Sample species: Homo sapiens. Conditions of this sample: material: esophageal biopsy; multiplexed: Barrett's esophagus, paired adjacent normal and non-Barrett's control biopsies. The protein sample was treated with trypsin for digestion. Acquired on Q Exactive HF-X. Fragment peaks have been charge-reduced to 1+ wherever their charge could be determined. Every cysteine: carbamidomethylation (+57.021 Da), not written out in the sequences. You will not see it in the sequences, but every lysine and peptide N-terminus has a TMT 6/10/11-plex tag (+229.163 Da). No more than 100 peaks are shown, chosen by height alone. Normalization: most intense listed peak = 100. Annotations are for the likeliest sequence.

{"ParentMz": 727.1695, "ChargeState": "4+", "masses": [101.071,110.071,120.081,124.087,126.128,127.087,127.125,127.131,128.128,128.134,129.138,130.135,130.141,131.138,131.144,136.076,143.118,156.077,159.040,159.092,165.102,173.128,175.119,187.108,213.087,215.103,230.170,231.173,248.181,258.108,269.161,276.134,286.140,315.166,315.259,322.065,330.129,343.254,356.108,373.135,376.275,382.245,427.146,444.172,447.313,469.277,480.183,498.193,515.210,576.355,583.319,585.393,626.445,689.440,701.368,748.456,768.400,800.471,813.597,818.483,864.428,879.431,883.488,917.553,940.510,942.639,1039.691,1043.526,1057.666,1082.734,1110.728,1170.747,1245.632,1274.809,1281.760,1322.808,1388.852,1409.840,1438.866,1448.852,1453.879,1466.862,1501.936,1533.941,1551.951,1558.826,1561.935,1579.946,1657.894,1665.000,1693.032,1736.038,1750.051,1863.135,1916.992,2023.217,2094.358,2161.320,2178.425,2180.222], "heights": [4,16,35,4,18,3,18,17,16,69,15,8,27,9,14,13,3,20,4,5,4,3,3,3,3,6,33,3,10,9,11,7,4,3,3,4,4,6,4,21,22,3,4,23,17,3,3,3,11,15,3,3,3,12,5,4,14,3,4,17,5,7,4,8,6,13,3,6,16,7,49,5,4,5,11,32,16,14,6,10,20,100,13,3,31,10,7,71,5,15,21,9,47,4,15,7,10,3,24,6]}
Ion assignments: y1 at 156.08 | y2 at 269.16 | y3 at 382.25 | y4 at 469.28 | y5 at 583.32 | y7 at 768.40 | y9 at 1043.53 | b1 at 343.25 | b3 at 813.60 | b4 at 942.64 | b5 at 1039.69 | b6 at 1110.73 | b8 at 1322.81 | b9 at 1409.84 | b10 at 1466.86 | b11 at 1579.95 | b12 at 1693.03 | b13 at 1750.05 | b14 at 1863.14 | y8-NH3 at 879.43 | b10-H2O at 1448.85 | b11-H2O at 1561.94 | a1 at 315.26 | a6 at 1082.73 | a10 at 1438.87 | a11 at 1551.95 | int(PD) at 213.09 | int(FQ) at 276.13 | int(NSL) at 315.17 | Q immonium at 101.07 | H immonium at 110.07 | F immonium at 120.08 | whole tag at 230.17 | reporter ion at 126.13 | reporter ion at 127.13 | reporter ion at 127.13 | reporter ion at 128.13 | reporter ion at 128.13 | reporter ion at 129.14 | reporter ion at 130.14 | reporter ion at 130.14 | reporter ion at 131.14 | reporter ion at 131.14 | whole tag 13C at 231.17
Proposed sequence: LIKEPAPDSGLLGLFQGQNSLLH
Est. probability: 0.99
Competing matches: none close
Modifications: only the fixed ones | Calculated mass: 2904.6479 Da | Precursor error: +0.4 ppm | Matched intensity: 63% | Cleavages seen: 18 of 22 | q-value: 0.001 | Residues whose order the peaks leave open: I2-K3, P7-D8, F15-Q16, G17-Q18